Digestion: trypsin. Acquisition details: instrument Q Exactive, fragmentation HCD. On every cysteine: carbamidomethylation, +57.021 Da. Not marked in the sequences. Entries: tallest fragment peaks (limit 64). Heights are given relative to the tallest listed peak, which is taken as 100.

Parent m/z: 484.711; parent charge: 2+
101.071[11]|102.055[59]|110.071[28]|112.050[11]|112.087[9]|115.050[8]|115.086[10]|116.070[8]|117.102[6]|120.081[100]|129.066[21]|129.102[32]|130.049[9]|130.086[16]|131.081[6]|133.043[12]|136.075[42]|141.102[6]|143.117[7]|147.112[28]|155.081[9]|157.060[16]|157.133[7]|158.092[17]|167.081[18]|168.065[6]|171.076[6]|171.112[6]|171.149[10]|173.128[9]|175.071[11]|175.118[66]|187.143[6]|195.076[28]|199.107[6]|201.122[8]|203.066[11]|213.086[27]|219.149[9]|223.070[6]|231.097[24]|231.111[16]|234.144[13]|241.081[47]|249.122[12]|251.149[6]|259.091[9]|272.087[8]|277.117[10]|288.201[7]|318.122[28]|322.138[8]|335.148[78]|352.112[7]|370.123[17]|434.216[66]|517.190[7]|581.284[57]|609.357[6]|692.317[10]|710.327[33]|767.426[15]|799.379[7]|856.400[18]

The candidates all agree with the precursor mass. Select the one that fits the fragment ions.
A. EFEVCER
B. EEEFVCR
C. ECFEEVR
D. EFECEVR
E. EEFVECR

Final answer: B, EEEFVCR. How many b and y ions match? 2 for A, 6 for B, 1 for C, 2 for D and 4 for E.

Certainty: 99%
Assigned peaks:
y1	175.118
y2	335.148
y3	434.216
y4	581.284
y5	710.327
b2	259.091
y1-17	158.092
y2-17	318.122
y5-18	692.317
b2-18	241.081
b3-18	370.123
b4-18	517.190
a1	102.055
a2	231.097
internal-EF-28	249.122
internal-EF	277.117
immonium R-17	112.087
immonium F	120.081
immonium C(cam)	133.043